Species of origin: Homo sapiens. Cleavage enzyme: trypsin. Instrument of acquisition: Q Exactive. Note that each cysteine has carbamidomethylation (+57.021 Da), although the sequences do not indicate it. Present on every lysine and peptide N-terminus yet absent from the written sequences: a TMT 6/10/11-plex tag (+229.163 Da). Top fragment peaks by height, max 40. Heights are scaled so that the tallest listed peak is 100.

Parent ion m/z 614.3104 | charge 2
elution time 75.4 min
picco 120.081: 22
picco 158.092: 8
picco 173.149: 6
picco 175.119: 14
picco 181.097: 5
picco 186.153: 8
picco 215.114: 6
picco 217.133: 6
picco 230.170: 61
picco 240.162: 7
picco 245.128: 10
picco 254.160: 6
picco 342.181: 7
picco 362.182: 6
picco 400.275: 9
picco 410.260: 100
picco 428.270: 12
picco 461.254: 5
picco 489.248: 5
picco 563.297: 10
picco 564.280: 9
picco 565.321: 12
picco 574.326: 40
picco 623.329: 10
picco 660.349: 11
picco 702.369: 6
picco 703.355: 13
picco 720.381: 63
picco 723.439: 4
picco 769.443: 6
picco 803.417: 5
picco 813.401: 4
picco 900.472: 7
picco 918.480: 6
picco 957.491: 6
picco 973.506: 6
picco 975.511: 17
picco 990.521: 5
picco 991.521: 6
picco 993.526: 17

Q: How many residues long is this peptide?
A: 8 residues long.

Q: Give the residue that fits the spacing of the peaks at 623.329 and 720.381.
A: gap=97.052; residue=proline (P); residue mass=97.053

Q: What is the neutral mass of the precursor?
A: Neutral mass = 2 × (m/z − 1.00728) = 1226.606 Da.

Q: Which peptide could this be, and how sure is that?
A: PT[Phospho]PPFFGR, confident, 99%

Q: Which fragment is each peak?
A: 120.08 is imm. F, 158.09 is y1-NH3, 175.12 is y1, 215.11 is y2-NH3, 217.13 is internal-PF-CO, 230.17 is whole tag, 245.13 is internal-PF, 342.18 is internal-PPF, 362.18 is y3-NH3, 410.26 is b2-H3PO4, 489.25 is internal-PPFF, 565.32 is p-H3PO4++, 623.33 is y5, 703.36 is y6-NH3, 720.38 is y6, 803.42 is y7-H3PO4